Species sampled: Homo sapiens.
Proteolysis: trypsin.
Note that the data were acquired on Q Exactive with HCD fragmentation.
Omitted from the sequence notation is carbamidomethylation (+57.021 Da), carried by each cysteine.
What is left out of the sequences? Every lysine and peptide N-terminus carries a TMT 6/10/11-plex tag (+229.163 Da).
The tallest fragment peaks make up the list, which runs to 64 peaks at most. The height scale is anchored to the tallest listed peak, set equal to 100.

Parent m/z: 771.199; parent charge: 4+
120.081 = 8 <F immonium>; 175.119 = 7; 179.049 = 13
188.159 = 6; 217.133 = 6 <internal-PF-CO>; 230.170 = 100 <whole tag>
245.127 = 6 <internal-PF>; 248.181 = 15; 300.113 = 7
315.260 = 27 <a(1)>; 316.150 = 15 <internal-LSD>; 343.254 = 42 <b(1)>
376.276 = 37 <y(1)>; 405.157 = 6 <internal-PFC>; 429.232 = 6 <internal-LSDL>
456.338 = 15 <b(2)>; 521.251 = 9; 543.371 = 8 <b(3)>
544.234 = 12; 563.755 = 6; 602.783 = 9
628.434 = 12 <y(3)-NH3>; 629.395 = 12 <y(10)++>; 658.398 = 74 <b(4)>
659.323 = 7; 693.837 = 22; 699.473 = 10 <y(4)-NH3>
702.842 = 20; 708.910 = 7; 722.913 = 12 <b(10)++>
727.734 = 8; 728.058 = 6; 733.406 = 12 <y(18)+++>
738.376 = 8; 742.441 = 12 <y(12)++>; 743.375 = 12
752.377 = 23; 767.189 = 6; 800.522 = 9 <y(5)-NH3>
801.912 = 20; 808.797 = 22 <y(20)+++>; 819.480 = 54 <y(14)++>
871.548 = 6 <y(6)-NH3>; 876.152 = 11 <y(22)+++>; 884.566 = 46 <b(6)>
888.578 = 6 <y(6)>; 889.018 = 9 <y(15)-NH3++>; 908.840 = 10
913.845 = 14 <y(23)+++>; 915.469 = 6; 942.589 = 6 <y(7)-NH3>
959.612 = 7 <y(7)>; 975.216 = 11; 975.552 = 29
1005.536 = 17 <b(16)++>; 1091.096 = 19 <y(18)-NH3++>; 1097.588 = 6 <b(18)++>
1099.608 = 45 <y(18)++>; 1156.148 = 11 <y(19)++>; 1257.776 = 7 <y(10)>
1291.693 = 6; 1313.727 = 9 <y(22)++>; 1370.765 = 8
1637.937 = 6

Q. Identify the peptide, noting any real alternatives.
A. {"ILSDLLPFCRPGPEGQLAATALRK": "very strong"}

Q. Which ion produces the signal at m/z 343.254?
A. At m/z 343.254: b(1), corresponding to the first residue (I), charge 1+.